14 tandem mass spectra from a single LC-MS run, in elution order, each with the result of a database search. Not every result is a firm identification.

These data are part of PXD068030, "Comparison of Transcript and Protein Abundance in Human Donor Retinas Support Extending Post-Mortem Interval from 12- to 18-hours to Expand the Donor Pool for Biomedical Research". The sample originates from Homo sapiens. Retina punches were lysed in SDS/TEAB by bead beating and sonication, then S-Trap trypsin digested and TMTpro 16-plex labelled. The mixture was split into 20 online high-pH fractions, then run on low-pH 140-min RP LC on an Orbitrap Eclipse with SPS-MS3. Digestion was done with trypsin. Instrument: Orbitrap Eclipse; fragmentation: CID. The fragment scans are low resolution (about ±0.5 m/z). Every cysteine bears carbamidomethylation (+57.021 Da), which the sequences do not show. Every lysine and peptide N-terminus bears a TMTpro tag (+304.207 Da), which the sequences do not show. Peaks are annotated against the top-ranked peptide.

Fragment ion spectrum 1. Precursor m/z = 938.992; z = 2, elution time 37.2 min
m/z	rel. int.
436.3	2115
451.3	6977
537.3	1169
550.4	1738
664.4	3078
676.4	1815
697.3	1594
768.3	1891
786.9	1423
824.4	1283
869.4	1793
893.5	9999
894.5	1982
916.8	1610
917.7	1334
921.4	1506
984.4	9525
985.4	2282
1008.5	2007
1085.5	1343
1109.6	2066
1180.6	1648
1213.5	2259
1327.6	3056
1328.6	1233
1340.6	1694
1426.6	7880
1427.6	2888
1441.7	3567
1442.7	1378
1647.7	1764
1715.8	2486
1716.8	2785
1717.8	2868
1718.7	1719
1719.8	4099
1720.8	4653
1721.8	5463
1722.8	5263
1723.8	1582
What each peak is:
y1 451.3
y2 550.4
y3 664.4
y5 893.5
y6 1008.5
y7 1109.6
y8 1180.6
y9 1340.6
y10 1441.7
b1 436.3
b2 537.3
b3 697.3
b4 768.3
b5 869.4
b6 984.4
b7 1085.5
b8 1213.5
b9 1327.6
b10 1426.6
y5 isotope 894.5
b6 isotope 985.4
b9 isotope 1328.6
b10 isotope 1427.6
y10 isotope 1442.7
Top candidate: MTCATDTQNVK, almost certain, 99%

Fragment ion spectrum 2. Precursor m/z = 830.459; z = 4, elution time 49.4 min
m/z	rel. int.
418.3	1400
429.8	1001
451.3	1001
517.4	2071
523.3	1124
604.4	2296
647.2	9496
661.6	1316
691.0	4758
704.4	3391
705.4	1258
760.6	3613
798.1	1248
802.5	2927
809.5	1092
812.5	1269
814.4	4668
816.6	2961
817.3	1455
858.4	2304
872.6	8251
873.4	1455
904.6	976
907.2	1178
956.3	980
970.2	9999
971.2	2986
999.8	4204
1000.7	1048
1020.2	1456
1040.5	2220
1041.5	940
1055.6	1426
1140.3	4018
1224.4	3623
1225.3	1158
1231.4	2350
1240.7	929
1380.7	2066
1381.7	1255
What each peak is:
y7 647.2
y10 858.4
y10 2+ 429.8
y16 1380.7
y16 2+ 691.0
y17 2+ 907.2
y19 2+ 999.8
y22 2+ 1140.3
y22 3+ 760.6
y24 2+ 1224.4
y24 3+ 816.6
b9 1040.5
b12 2+ 661.6
b15 2+ 970.2
b21 2+ 1231.4
b5 or y8 704.4
b7 or y26 3+ 872.6
b9 isotope 1041.5
y16 isotope 1381.7
Top candidate: EAAGAPAPAPLAGQKPPADAAPGGGSGALSR, highly likely, 90%

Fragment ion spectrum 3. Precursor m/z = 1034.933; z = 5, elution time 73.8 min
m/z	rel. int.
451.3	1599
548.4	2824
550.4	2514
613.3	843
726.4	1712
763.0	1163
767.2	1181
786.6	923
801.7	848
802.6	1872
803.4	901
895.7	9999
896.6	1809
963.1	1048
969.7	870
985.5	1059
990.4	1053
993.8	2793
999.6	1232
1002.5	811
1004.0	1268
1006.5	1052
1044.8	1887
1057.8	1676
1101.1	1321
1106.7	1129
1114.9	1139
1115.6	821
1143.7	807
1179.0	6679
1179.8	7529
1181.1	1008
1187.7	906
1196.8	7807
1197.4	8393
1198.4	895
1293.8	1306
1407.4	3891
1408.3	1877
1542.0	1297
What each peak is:
y1 451.3
y2 550.4
y16 2+ 1044.8
y17 2+ 1101.1
y22 2+ 1407.4
b9 2+ 767.2
b10 2+ 802.6
b12 2+ 895.7
b14 2+ 993.8
b15 2+ 1057.8
b17 2+ 1143.7
b18 2+ 1179.0
b24 2+ 1542.0
y7 or b16 2+ 1114.9
Top candidate: KQPPGSEEAAGEPVQN(+0.98)GAPEEEQLPPESSYSLLAENSYVK picked at isotope +1, more likely than not, 75%; alternatively KQPPGSEEAAGEPVQNGAPEEEQLPPESSYSLLAENSYVK picked at isotope +2, less likely, 5%
Deamidation and a 13C precursor both add about 1 Da.

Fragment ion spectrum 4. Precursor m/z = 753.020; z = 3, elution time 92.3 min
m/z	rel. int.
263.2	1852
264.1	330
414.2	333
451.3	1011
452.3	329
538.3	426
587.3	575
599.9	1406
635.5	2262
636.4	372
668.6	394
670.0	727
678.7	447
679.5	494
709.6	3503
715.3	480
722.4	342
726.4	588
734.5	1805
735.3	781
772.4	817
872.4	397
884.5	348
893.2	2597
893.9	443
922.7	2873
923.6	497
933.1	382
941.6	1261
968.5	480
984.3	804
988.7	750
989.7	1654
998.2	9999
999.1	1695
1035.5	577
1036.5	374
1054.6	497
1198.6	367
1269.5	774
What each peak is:
y2 263.2
y5 587.3
y6 715.3
y7 772.4
b5 872.4
b6 1035.5
b7 1198.6
b7 2+ 599.9
b8 1269.5
b8 2+ 635.5
b13 2+ 893.2
b14 2+ 941.6
b15 2+ 998.2
b9-H2O 2+ 670.0
b10-H2O 2+ 734.5
b6 isotope 1036.5
Top candidate: SGMYEYYASEGQNPLPF, highly likely, 90%

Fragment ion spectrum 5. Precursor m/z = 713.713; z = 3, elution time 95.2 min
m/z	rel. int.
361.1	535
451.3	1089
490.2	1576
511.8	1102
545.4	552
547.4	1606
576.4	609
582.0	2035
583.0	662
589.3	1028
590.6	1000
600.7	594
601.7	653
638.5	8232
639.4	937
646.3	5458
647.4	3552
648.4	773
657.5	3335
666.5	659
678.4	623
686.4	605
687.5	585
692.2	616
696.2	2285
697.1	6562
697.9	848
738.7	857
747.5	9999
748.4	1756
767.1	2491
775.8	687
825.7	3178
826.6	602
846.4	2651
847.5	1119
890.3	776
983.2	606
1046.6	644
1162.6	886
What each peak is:
y3 361.1
y4 490.2
y5 589.3
y6 646.3
y8 846.4
y10 1046.6
b6 2+ 511.8
b7 2+ 547.4
b8 2+ 590.6
b10 2+ 697.1
b13 2+ 825.7
b16 2+ 983.2
b8-H2O 1162.6
b8-H2O 2+ 582.0
b9-H2O 2+ 638.5
b12-H2O 2+ 767.1
y8 isotope 847.5
Top candidate: LLDDNFASIVTGVEEGR, highly likely, 90%

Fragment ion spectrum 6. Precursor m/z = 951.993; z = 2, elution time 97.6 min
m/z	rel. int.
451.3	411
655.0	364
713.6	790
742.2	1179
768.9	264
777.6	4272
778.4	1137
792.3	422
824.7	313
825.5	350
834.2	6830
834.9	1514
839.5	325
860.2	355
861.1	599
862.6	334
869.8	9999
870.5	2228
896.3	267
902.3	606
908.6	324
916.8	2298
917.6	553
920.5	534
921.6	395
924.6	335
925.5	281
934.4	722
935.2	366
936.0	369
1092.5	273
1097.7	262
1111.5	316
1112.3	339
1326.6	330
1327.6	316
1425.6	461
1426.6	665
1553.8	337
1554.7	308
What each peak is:
y12 1111.5
b5 792.3
b7 920.5
b9 1092.5
b11 1326.6
b12 1425.6
b14 1553.8
b7-H2O 902.3
b7 isotope 921.6
b11 isotope 1327.6
b14 isotope 1554.7
Top candidate: AVDTTGAGDSFVGALAF, highly likely, 90%

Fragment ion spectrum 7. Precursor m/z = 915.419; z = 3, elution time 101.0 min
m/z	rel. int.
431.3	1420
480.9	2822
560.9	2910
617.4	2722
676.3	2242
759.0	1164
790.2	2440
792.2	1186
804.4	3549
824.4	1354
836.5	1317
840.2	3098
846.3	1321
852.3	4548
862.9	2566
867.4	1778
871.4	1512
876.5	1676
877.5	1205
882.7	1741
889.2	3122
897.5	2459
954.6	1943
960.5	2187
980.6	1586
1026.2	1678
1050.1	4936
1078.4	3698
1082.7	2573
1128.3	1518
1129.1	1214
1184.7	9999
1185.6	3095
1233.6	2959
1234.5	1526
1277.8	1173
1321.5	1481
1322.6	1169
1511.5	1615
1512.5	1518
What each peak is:
y12 1511.5
b6 2+ 431.3
b7 960.5
b7 2+ 480.9
b8 2+ 560.9
b9 1233.6
b9 2+ 617.4
b17 2+ 1128.3
b18 2+ 1184.7
b19 2+ 1277.8
y5 or b4 676.3
b12 2+ or b5 804.4
b9 isotope 1234.5
y12 isotope 1512.5
Top candidate: EQGGQGVCLPNYEATCWLWGD, highly likely, 90%

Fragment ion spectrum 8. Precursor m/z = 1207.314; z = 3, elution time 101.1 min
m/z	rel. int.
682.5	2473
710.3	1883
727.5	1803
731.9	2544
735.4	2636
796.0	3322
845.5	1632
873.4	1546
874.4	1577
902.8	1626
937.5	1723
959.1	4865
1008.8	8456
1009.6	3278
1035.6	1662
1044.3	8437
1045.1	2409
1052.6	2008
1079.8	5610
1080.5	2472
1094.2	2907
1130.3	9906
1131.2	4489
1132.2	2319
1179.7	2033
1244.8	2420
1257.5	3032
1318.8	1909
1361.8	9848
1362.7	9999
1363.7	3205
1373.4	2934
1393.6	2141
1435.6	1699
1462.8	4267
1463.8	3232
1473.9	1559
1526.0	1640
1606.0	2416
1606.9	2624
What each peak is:
y6 937.5
y7 1052.6
y10 1361.8
y11 1462.8
y11 2+ 731.9
b4 735.4
b10 1393.6
b14 2+ 902.8
b15 2+ 959.1
b16 2+ 1008.8
b17 2+ 1044.3
b18 2+ 1079.8
b19 2+ 1130.3
b27-H2O 2+ 1526.0
y10 isotope 1362.7
y11 isotope 1463.8
Top candidate: GYPLPDDSEDPVVDIVAATPVIN(+0.98)GQSLTK, about even, 60%

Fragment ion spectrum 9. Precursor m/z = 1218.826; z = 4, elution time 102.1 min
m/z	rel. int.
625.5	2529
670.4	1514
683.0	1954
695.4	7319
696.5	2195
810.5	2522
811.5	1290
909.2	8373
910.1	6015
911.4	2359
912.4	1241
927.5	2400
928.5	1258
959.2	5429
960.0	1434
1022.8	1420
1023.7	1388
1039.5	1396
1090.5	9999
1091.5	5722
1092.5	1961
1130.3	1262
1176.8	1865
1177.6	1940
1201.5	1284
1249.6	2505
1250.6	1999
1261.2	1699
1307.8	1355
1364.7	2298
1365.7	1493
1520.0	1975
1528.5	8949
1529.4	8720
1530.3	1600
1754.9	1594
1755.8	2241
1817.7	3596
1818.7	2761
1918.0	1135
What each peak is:
y3 695.4
y4 810.5
y5 911.4
y6 1039.5
y8 1249.6
y8 2+ 625.5
y9 1364.7
y9 2+ 683.0
y14 2+ 959.2
y17 2+ 1176.8
y23 2+ 1528.5
b3 670.4
b5 927.5
b6 1090.5
b12 1817.7
b18 2+ 1261.2
b26 2+ 1754.9
b12 2+ or b5-H2O 909.2
y3 isotope 696.5
y4 isotope 811.5
y5 isotope 912.4
b5 isotope 928.5
b6 isotope 1091.5
y8 isotope 1250.6
y9 isotope 1365.7
b12 isotope 1818.7
Top candidate: MAYQEYPN(+0.98)SQNWPEDTNFCFQPEQVVDPIQTDPFK, less likely, 20%; alternatively MAYQEYPNSQNWPEDTNFCFQPEQ(+0.98)VVDPIQTDPFK, less likely, 15%; alternatively MAYQEYPNSQN(+0.98)WPEDTNFCFQPEQVVDPIQTDPFK, less likely, 15%; alternatively MAYQEYPNSQNWPEDTN(+0.98)FCFQPEQVVDPIQTDPFK, less likely, 10%
These differ only in where the modification sits.

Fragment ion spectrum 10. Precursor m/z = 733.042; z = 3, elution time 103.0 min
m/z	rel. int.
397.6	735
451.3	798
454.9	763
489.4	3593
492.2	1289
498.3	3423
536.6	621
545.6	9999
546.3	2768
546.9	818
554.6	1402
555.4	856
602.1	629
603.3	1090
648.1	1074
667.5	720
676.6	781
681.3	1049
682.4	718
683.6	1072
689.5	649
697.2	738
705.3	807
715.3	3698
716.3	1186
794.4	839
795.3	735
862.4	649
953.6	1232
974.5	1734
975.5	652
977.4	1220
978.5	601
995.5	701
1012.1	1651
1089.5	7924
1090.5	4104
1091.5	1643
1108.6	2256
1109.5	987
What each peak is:
y5 603.3
y9 1089.5
y9 2+ 545.6
b3 681.3
b4 794.4
b6 995.5
b6 2+ 498.3
b7 1108.6
b12 2+ 862.4
b15 2+ 1012.1
y8-H2O 974.5
b6-H2O 977.4
b14-H2O 2+ 953.6
y8-H2O isotope 975.5
y9 isotope 1090.5
b7 isotope 1109.5
Top candidate: NN(+0.98)FLNSLPEEMESLVR, about even, 50%; alternatively N(+0.98)NFLNSLPEEMESLVR, less likely, 35%
These differ only in where the modification sits.

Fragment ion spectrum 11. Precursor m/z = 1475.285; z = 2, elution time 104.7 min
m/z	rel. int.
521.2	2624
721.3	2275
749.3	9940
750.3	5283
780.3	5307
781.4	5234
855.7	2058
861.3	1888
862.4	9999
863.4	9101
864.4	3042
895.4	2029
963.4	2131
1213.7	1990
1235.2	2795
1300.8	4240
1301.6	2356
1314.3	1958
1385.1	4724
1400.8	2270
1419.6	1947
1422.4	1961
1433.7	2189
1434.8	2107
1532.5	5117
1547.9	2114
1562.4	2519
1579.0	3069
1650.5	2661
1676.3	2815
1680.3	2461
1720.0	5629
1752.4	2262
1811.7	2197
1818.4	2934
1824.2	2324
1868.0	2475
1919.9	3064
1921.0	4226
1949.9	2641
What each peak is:
y8 780.3
y9 895.4
y12 1300.8
b2 521.2
b4 749.3
b5 862.4
a4 721.3
b4 isotope 750.3
Top candidate: SEVEIPATVTAFVFEEDGAPVPALR picked at isotope +1, highly likely, 90%

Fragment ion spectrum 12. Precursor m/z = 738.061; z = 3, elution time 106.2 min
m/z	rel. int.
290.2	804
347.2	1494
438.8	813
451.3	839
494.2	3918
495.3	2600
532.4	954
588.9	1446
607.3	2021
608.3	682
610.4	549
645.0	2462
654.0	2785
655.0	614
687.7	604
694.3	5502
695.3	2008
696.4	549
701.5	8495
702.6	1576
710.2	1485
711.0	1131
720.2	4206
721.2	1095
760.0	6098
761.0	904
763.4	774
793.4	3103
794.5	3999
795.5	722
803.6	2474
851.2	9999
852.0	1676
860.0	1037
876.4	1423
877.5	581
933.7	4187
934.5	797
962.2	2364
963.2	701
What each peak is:
y2 290.2
y3 347.2
y4 494.2
y5 607.3
y6 694.3
y7 793.4
b4 763.4
b5 876.4
b5 2+ 438.8
b8 2+ 610.4
b9 2+ 654.0
b10 2+ 710.2
b11 2+ 760.0
b12 2+ 803.6
b13 2+ 860.0
b14 2+ 933.7
b15 2+ 962.2
b9-H2O 2+ 645.0
b10-H2O 2+ 701.5
b12-H2O 2+ 794.5
b13-H2O 2+ 851.2
y5 isotope 608.3
y6 isotope 695.3
b5 isotope 877.5
Top candidate: ETDLLLDDSLVSIFGN(+0.98)R, highly likely, 85%; alternatively ETDLLLDDSLVSIFGNR(+0.98), less likely, 10%
These differ only in where the modification sits.

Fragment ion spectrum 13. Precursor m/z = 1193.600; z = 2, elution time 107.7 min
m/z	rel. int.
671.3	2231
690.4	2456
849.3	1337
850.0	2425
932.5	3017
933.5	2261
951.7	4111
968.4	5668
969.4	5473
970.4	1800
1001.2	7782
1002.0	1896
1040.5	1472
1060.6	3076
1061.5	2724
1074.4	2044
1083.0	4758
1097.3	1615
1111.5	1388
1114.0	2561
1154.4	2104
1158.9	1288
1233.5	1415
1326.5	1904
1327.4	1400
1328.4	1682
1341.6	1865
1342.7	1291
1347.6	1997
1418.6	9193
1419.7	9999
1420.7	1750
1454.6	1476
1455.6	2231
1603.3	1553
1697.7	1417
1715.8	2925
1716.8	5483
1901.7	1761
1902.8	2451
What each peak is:
y5 671.3
y8 968.4
y10 1154.4
y12 1326.5
y13 1454.6
b4 690.4
b6 932.5
b7 1060.6
b10 1347.6
b11 1418.6
b14 1715.8
b6 isotope 933.5
y12 isotope 1327.4
b11 isotope 1419.7
Top candidate: GNTIEIQGDDAPSLWVYGF, highly likely, 90%

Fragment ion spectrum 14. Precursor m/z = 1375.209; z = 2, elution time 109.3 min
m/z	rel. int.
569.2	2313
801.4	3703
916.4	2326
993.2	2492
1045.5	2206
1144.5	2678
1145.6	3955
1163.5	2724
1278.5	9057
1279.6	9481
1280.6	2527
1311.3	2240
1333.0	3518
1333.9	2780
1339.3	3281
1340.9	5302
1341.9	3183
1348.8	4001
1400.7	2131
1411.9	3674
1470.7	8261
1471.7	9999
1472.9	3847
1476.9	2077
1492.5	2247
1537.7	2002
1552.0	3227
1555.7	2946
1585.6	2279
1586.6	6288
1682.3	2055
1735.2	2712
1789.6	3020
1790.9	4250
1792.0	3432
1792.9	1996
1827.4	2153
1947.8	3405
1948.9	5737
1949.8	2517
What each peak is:
y8 916.4
y9 1045.5
y10 1144.5
y13 1470.7
y18 1947.8
b2 569.2
b4 801.4
b8 1163.5
b9 1278.5
b12-H2O 1586.6
Top candidate: TYTMGTGFDVNIVEEELGIISR picked at isotope +1, highly likely, 85%